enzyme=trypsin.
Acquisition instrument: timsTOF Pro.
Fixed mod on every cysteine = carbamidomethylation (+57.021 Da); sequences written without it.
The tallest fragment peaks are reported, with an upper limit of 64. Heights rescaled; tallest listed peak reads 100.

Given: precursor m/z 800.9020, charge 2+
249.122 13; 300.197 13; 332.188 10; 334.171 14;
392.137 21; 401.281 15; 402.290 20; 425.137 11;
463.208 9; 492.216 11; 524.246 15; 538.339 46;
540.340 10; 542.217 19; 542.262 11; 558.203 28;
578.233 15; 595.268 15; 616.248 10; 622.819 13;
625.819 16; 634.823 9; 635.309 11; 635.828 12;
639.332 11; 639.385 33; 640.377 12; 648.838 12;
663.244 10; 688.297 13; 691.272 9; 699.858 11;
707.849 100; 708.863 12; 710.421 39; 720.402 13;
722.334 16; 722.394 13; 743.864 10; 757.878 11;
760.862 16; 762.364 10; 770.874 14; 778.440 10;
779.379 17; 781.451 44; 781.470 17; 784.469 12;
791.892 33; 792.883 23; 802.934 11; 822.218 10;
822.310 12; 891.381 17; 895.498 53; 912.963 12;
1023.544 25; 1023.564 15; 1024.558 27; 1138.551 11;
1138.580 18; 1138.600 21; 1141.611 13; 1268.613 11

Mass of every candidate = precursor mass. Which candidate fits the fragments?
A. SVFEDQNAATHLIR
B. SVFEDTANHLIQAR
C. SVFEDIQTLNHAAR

A
Matches (b and y ions) = 9 for A, 4 for B and 4 for C.

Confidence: very high
Annotated peaks: 707.849 (y12++), 895.498 (y8), 538.339 (y4), 781.451 (y7), 710.421 (y6), 639.385 (y5), 791.892 (p-H2O++), 392.137 (int FED), 1138.580 (y10), 891.381 (b8), 401.281 (y3), 578.233 (b5), 1023.564 (y9), 334.171 (b3), 463.208 (b4)